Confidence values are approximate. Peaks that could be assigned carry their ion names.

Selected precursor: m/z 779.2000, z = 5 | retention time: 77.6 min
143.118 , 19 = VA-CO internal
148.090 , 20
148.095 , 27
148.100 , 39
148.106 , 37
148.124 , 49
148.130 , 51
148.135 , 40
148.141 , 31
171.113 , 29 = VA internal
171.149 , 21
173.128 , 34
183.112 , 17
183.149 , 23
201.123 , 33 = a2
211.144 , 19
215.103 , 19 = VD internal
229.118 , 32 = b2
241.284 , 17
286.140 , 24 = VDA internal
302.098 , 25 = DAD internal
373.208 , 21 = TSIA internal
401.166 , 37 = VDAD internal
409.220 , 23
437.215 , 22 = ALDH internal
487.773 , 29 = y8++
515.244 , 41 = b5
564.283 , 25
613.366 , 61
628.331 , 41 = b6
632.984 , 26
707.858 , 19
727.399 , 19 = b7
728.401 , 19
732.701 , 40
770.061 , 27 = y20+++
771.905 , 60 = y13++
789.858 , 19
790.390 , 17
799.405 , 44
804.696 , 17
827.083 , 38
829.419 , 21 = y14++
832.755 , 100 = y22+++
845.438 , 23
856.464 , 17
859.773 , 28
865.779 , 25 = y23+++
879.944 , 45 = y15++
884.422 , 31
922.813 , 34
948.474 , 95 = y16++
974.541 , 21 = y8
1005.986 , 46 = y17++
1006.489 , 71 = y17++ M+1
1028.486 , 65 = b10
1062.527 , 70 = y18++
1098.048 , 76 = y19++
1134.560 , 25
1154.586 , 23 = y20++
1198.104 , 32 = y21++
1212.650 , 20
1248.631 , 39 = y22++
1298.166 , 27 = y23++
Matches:
1. LDATNIVDADVAVVTSIALDHTDWLGPDRESIGREK | 0.90
Modified residues: none | Formula: C168H271N47O59 | Monoisotopic mass: 3890.9650 Da | Share of listed intensity explained: 56% | Bond coverage: 17 of 35 | Protein: Dihydrofolate synthase/folylpolyglutamate synthase (folC, P08192) | Observed mass: 3890.964 Da

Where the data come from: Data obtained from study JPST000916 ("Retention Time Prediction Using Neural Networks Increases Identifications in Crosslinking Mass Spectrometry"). Sample organism: Escherichia coli. The proteins underwent trypsin digestion. Spectra were acquired on Q Exactive.